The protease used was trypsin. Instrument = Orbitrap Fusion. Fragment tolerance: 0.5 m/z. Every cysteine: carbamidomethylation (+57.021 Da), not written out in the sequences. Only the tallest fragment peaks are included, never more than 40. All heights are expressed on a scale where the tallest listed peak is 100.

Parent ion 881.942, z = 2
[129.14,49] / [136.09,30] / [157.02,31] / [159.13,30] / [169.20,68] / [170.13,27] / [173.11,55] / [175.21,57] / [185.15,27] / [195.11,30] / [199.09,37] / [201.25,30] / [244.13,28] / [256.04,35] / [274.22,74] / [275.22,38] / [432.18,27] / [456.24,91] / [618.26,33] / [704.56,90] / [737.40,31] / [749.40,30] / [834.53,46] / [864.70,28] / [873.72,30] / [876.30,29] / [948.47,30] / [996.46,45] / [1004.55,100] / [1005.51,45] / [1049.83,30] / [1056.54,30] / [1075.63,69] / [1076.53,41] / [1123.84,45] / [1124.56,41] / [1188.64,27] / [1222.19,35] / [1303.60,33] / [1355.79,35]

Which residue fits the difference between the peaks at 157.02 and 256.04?
The peaks are 99.02 apart, matching valine (V) with residue mass 99.07.

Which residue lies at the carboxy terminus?
Residue: arginine (R).

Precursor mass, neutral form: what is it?
It comes to 1761.869 Da, via (m/z − 1.00728) × 2.

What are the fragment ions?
{"y1": 175.21, "y4": 456.24, "y8": 876.30, "y10": 1004.55, "y11": 1075.63, "y12": 1188.64, "y13": 1303.60, "b2": 157.02, "b3": 256.04, "y2-H2O": 244.13, "a2": 129.14, "a5": 432.18, "Y immonium": 136.09, "y10 isotope": 1005.51, "y11 isotope": 1076.53}

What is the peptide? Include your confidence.
GVVGFDIAGAEAGYPPSR
Confidence: very high

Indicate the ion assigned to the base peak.
The peak at m/z 1004.55 belongs to y10, i.e. the last 10 residues (GAEAGYPPSR), charge 1+.

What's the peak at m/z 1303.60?
Ion y13 is the peak at m/z 1303.60: the last 13 residues (DIAGAEAGYPPSR), charge 1+.